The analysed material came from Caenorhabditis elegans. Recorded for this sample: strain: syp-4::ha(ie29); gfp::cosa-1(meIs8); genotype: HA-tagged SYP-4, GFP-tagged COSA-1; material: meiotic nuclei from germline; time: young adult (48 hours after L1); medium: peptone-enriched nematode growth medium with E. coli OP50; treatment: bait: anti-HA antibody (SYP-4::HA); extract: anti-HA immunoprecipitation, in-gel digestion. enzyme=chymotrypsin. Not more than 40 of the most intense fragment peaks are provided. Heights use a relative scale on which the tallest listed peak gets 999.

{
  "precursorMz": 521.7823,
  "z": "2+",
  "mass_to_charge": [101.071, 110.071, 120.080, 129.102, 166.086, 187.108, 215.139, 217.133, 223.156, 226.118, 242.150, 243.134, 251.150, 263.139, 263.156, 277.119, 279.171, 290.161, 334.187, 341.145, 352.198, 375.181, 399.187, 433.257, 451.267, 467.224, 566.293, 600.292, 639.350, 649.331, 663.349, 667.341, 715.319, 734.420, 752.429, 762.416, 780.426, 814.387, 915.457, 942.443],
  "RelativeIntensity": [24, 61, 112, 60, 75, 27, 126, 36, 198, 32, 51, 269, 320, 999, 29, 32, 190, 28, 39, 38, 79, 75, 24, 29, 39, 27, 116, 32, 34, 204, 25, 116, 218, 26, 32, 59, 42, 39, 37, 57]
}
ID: HITVDTLPF (confidence 99%)
Modifications: none | Chemical formula: C49H75N11O14 | Theoretical neutral mass: 1041.5495 Da | Mass error: +0.5 ppm | Matched intensity: 67% | Protein: Aldehyde dehydrogenase (alh-4, A0A486WWU7) | Protein positions: 394-402 | Species: Caenorhabditis elegans | Termini: one end was not made by the enzyme | Residues whose order the peaks leave open: H1-I2
Peak labels:
110.07: Imm-H
120.08: Imm-F
166.09: y1
215.14: internal-IT
217.13: b4-H2O²⁺
223.16: a2
251.15: b2
263.14: y2
334.19: b3-H2O
352.20: b3
433.26: b4-H2O
451.27: b4
566.29: b5
639.35: a6
649.33: b6-H2O
667.34: b6
752.43: a7
762.42: b7-H2O
780.43: b7